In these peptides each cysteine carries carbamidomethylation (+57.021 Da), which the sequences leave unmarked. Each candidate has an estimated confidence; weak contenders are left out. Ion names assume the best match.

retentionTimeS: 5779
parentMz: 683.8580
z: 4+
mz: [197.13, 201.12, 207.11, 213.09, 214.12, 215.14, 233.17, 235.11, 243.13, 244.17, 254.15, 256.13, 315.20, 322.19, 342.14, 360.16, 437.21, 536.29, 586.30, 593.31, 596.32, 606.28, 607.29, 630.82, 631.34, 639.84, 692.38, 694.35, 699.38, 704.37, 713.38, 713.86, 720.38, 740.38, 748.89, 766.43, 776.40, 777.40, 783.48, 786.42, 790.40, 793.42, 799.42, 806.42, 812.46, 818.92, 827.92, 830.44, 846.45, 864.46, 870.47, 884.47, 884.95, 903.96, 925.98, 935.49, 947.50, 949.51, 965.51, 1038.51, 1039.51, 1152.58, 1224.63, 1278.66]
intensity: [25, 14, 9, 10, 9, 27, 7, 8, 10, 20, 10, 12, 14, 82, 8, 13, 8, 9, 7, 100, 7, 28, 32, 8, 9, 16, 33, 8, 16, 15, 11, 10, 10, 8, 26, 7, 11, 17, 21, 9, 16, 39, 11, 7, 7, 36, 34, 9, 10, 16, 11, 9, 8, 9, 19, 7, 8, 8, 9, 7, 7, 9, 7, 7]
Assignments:
mz,ion
197.13,int. LT-H2O
201.12,int. TV
207.11,int. SF-CO
215.14,int. LT
235.11,int. SF
322.19,y2
437.21,y3
536.29,y4
586.30,b5
593.31,y5
596.32,b10(2+)
630.82,b11-H2O(2+)
639.84,b11(2+)
692.38,y6
699.38,b6
704.37,b12-H2O(2+)
713.38,b12(2+)
740.38,b13-NH3(2+)
748.89,b13(2+)
776.40,y7-NH3
790.40,b14-H2O(2+)
793.42,y7
799.42,b14(2+)
812.46,b7
818.92,b15-H2O(2+)
827.92,b15(2+)
846.45,y8-H2O
864.46,y8
884.47,b16(2+)
925.98,b17-H2O(2+)
947.50,y9-H2O
949.51,b8
965.51,y9
1278.66,b11
Putative peptide: TSFLHLLHQNSFATGLTATVGVDFR
How sure: secure
Close rivals: n/a
Mods: none
Monoisotopic mass: 2731.4082 Da
Explained intensity: 66%
Bond coverage: 18 of 24
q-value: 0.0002
Organism: Homo sapiens
Neutral mass: 2731.403 Da
Order not shown by the fragments: T1-H5, Q9-N10, F24-R25

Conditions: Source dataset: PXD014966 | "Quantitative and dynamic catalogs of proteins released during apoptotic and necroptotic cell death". The sample material stems from Homo sapiens. Recorded for this sample: time: 1 h; method: label-free. The peptides result from digestion with trypsin. Fragmentation by HCD.